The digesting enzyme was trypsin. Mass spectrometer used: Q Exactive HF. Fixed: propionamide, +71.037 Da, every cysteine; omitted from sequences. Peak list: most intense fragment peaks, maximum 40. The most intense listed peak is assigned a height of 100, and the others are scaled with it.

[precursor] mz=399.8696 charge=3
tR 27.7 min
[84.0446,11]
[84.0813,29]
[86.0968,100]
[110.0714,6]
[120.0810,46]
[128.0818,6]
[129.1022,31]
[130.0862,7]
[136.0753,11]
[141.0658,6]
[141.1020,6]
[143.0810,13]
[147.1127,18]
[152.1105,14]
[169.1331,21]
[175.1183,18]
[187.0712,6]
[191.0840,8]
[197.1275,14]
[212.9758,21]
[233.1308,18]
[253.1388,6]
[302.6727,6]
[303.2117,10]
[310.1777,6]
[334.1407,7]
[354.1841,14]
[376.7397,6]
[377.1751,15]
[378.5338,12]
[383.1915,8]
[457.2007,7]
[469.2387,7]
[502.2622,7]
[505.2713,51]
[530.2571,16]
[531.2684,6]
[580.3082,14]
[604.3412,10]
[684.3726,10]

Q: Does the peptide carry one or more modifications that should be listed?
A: Yes, oxidation on M1.

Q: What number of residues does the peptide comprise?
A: Residues: 10.

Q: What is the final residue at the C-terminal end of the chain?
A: That is lysine (K).

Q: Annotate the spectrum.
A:
84.04 → imm(E-H2O)
84.08 → imm(K-NH3)
86.10 → imm(L/I)
120.08 → imm(F)
129.10 → y1-H2O
130.09 → y1-NH3
147.11 → y1
152.11 → y2++
187.07 → internal GE
197.13 → b2-CH4SO
233.13 → a2
253.14 → y4++
302.67 → y5++
303.21 → y2
334.14 → internal GEF
378.53 → precursor-CH4SO+++
383.19 → b4-CH4SO
469.24 → y8++
505.27 → y4
530.26 → b5-CH4SO
604.34 → y5

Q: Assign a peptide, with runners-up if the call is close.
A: {"M[Oxidation]IGEFVSDRK": "very high"}

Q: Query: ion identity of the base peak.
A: m/z 86.0968 is due to imm(L/I), that is, the immonium ion of leucine or isoleucine.

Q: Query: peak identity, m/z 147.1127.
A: The ion observed at m/z 147.1127 is y1. It represents the last residue (K), charge 1+.